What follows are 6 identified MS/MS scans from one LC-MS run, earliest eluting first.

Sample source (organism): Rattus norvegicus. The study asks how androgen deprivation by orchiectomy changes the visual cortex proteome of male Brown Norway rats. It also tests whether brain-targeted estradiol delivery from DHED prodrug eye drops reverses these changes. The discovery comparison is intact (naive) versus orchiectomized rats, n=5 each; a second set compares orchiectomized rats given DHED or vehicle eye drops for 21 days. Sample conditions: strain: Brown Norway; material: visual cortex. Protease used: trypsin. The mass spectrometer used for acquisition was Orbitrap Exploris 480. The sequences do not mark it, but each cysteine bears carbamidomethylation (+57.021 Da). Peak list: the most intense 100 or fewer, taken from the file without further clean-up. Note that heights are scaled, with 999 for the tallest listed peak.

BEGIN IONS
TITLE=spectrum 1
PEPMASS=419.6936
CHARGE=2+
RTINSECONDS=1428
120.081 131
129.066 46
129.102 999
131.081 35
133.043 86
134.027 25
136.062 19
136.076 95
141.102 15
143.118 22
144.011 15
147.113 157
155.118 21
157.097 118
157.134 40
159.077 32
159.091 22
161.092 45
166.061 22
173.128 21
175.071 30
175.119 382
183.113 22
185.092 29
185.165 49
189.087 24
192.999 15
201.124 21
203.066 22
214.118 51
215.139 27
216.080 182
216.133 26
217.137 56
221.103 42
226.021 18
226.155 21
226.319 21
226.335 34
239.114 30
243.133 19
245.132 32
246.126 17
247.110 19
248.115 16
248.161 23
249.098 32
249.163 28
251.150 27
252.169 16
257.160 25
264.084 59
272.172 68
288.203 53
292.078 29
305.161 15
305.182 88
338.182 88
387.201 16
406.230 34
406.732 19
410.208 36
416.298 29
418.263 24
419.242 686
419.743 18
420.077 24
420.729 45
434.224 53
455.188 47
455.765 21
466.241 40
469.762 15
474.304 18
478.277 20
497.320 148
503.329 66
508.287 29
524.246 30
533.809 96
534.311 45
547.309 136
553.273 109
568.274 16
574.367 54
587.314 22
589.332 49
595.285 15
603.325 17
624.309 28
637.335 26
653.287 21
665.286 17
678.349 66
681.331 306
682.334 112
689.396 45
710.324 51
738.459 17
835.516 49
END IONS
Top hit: CMLEGTK [90%]
Calculated monoisotopic mass: 837.3725 Da
Precursor error: +0.2 ppm
Intensity explained: 26%
Backbone bonds with an ion: 6 of 6
Matched peaks:
mz,ion
147.113,y1
248.161,y2
305.182,y3
434.224,y4
547.309,y5
678.349,y6
292.078,b2
129.102,y1-H2O
133.043,a1
264.084,a2
Probable second peptide in the scan: HTTDLDASKIR, charge 3, m/z 419.56; its peaks: y1 175.119, b2 239.114, y2 288.203, y3 416.298, b4 455.188, y4 503.329, b5 568.274, y5 574.367, y6 689.396

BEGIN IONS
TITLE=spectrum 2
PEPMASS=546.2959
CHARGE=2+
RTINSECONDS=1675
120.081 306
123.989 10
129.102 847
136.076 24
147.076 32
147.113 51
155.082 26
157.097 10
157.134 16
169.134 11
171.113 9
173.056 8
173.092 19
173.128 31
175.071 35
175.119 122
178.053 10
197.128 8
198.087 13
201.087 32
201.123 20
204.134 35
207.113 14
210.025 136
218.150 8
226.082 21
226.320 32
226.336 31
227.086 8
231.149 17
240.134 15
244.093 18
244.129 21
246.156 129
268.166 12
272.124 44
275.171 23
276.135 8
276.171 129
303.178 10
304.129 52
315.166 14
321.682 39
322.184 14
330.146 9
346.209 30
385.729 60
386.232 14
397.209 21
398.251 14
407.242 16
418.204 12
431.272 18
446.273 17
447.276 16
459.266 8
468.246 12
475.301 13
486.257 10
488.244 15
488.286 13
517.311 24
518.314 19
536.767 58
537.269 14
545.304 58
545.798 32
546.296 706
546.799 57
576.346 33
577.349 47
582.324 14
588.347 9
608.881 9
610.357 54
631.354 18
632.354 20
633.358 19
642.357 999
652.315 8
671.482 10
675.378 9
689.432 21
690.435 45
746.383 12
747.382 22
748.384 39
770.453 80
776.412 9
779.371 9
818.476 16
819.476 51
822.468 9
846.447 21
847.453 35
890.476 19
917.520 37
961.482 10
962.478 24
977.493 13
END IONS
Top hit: SSFKPGLEAR [99%]
Calculated monoisotopic mass: 1090.5771 Da
Precursor error: +0.1 ppm
Intensity explained: 54%
Backbone bonds with an ion: 6 of 9
Matched peaks:
mz,ion
175.119,y1
246.156,y2
488.286,y4
642.357,y6
321.682,y6 2+
770.453,y7
385.729,y7 2+
917.520,y8
459.266,y8 2+
175.071,b2
304.129,b3-H2O
147.076,a2
546.296,precursor 2+
155.082,internal-PG
171.113,internal-GL
173.092,internal-EA-CO
201.087,internal-EA
268.166,internal-PGL
276.171,internal-FK
397.209,internal-PGLE
468.246,internal-PGLEA
120.081,imm. F
322.184,y6 2+ iso1
386.232,y7 2+ iso1
546.799,precursor 2+ iso1
Probable second peptide in the scan: QDVDNASLAR, charge 2, m/z 544.77; its peaks: b2 244.093, y4 446.273, y5 517.311, y6 631.354, y7 746.383

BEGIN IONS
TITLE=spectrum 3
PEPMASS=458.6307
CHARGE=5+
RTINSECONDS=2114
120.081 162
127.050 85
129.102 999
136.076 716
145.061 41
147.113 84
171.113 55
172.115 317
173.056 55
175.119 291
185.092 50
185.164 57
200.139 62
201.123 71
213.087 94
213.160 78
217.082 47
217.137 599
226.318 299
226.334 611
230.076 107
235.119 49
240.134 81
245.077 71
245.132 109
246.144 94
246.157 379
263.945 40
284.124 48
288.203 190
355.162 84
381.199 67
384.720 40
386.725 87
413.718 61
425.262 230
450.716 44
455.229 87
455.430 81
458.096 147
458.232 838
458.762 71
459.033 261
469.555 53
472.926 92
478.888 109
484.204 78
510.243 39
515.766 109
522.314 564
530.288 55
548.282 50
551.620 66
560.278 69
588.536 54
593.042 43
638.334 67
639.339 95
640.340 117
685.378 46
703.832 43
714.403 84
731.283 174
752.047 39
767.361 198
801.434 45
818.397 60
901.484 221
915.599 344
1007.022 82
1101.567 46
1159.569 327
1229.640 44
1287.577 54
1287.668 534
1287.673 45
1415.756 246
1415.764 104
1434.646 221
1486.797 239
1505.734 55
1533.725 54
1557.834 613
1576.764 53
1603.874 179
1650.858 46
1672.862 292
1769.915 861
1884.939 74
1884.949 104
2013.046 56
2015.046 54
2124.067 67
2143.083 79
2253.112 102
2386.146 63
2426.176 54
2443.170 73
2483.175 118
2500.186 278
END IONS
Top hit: SRHEEHERPEFVAYPHLR [99%]
Calculated monoisotopic mass: 2288.1199 Da
Precursor error: -1.2 ppm
Intensity explained: 20%
Backbone bonds with an ion: 12 of 17
Matched peaks:
mz,ion
175.119,y1
288.203,y2
425.262,y3
522.314,y4
685.378,y5
1650.858,y13
1101.567,y17 2+
381.199,b3
510.243,b4
1287.577,b10
1434.646,b11
478.888,b11 3+
1533.725,b12
767.361,b12 2+
1505.734,a12
455.229,precursor-NH3 5+
120.081,imm. F
136.076,imm. Y
455.430,precursor-NH3 5+ iso1

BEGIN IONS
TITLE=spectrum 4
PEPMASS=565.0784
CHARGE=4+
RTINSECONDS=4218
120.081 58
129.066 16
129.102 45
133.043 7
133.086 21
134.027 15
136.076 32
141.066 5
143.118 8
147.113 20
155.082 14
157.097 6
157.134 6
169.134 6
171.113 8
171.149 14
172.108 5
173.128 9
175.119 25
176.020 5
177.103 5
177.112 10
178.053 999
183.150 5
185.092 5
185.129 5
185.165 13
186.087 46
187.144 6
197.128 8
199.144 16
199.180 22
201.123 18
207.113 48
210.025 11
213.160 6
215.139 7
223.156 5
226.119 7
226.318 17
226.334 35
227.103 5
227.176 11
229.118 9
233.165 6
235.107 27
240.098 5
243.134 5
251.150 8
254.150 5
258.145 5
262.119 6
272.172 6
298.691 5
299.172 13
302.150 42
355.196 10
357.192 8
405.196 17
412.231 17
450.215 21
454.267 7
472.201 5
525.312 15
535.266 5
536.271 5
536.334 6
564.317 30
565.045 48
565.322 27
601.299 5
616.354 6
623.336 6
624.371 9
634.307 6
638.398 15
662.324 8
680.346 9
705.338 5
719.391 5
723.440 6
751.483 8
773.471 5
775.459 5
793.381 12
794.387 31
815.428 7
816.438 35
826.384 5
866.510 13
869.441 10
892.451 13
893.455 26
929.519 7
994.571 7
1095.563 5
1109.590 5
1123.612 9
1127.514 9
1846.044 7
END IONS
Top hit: GQILPEKVAVVEQDLIIHQK [90%]
Calculated monoisotopic mass: 2256.2842 Da
Precursor error: +0.1 ppm
Intensity explained: 9%
Backbone bonds with an ion: 10 of 19
Matched peaks:
mz,ion
147.113,y1
412.231,y3
525.312,y4
638.398,y5
751.483,y6
866.510,y7
994.571,y8
1123.612,y9
186.087,b2
299.172,b3
129.102,y1-H2O
258.145,y2-NH3

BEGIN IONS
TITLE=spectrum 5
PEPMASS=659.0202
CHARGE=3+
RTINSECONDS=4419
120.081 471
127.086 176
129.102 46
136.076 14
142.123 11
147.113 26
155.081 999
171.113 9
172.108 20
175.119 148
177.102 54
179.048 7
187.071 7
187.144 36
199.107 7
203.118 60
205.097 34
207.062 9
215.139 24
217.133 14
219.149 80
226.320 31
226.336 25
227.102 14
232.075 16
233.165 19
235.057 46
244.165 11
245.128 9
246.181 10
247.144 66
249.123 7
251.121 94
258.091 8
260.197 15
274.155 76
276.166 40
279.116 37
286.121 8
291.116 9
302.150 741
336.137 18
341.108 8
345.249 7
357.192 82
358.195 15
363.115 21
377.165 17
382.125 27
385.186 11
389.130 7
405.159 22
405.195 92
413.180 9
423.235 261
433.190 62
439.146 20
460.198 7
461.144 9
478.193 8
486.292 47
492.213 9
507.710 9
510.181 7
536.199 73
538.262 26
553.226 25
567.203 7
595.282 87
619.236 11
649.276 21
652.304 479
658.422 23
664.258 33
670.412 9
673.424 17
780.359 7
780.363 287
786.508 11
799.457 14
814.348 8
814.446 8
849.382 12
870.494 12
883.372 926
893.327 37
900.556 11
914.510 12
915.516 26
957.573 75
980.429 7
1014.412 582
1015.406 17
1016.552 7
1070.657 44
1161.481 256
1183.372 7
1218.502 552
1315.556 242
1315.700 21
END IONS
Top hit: ITPFEEKM(ox)IAEAIPELK [90%]
Calculated monoisotopic mass: 1974.0384 Da
Precursor error: +0.2 ppm
Intensity explained: 8%
Backbone bonds with an ion: 7 of 16
Matched peaks:
mz,ion
147.113,y1
260.197,y2
486.292,y4
670.412,y6
799.457,y7
870.494,y8
215.139,b2
129.102,y1-H2O
187.144,a2
120.081,imm. F
Probable second peptide in the scan: VFIGNLNTLVVK, charge 2, m/z 658.90; its peaks: y2 246.181, b2 247.144, y3 345.249, y6 673.424, y7 786.508, y8 900.556, y9 957.573, y10 1070.657

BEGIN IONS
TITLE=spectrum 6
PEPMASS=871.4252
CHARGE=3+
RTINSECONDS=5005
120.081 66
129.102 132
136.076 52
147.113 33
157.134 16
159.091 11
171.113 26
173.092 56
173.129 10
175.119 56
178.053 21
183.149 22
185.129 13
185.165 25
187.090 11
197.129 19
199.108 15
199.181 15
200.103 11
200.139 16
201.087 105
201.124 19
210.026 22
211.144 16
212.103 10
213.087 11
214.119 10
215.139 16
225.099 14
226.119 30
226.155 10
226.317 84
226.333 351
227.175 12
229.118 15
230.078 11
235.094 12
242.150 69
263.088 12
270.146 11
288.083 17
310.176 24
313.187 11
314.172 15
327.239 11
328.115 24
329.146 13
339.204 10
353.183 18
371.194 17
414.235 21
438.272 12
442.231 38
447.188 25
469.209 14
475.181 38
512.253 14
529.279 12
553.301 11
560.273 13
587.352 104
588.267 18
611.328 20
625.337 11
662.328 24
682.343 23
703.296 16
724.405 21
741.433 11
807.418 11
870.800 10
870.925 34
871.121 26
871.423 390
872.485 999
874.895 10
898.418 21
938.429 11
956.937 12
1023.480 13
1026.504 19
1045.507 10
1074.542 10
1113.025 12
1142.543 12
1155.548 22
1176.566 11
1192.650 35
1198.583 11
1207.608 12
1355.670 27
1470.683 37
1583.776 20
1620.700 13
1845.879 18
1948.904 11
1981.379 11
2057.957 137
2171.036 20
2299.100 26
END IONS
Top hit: AELGALPDDFIDSLEKTDEDKYK [99%]
Calculated monoisotopic mass: 2611.2541 Da
Precursor error: -0.1 ppm
Intensity explained: 38%
Backbone bonds with an ion: 17 of 22
Matched peaks:
mz,ion
147.113,y1
310.176,y2
438.272,y3
553.301,y4
682.343,y5
898.418,y7
1026.504,y8
1155.548,y9
1355.670,y11
1470.683,y12
1583.776,y13
1845.879,y15
2057.957,y17
2171.036,y18
2299.100,y20
201.087,b2
314.172,b3
371.194,b4
442.231,b5
129.102,y1-H2O
1113.025,y19-NH3 2+
353.183,b4-H2O
173.092,a2
414.235,a5
871.423,precursor 3+
242.150,internal-LGA
328.115,internal-PDD
339.204,internal-GALP
475.181,internal-PDDF
588.267,internal-PDDFI
703.296,internal-PDDFID
120.081,imm. F
136.076,imm. Y